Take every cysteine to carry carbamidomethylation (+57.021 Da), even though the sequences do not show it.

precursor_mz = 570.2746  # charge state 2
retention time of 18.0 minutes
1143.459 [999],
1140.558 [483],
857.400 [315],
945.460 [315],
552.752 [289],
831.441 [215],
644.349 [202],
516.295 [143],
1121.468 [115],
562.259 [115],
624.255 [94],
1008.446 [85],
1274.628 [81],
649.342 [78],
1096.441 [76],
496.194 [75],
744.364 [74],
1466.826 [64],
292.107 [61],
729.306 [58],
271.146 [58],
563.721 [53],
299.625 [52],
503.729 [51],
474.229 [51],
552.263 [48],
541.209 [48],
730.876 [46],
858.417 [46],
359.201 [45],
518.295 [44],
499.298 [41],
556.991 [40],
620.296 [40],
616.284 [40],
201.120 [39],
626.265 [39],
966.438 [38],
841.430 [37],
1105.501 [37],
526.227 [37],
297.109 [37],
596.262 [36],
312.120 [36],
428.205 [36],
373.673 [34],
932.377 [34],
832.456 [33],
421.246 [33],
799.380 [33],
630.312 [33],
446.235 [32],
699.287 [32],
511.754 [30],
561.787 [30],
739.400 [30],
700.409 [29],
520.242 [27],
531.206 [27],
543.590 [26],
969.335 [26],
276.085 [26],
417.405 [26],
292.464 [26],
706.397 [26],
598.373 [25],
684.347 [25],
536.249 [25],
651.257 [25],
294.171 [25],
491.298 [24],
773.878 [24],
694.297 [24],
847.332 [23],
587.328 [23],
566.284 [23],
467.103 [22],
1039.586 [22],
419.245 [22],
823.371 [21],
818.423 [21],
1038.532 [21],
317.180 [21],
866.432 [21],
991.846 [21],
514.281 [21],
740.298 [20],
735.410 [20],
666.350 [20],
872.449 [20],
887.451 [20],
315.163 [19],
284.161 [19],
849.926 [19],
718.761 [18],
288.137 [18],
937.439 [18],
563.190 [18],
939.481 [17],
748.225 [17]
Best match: GHDWGAPPFR, 99%
Precursor error: +3.3 ppm
Share of listed intensity explained: 16%
Cleavages seen: 5 of 9
Neutral mass: 1138.535 Da
Assignments:
mz,ion
292.107,b3-H2O+
294.171,y5++
419.245,y3+
496.194,b4+
516.295,y4+
587.328,y5+
596.262,a6+
624.255,b6+
644.349,y6+
945.460,y8+

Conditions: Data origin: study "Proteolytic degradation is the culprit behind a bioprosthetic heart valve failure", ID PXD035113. The sample originates from Homo sapiens. The digestion used trypsin. The mass spectrometer used for acquisition was maXis.